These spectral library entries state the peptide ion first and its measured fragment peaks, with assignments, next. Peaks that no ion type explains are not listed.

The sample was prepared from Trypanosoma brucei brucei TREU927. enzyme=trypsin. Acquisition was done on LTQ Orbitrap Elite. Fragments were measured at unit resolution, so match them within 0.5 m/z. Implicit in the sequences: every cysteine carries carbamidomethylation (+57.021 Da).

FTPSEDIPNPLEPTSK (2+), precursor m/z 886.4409
432.2 16 y4
433.2 4 b4
561.3 4 y5
762.6 100 y14(2+)
771.4 7 y7
772.4 15 b7-H2O
773.4 4 b7-H2O+i
790.3 11 b7
791.3 4 b7+i
982.5 38 y9
983.5 18 y9+i
1095.6 4 y10
1210.7 5 y11
1340.6 8 b12
1341.6 5 b12+i
1523.7 2 y14
Reliability: 99%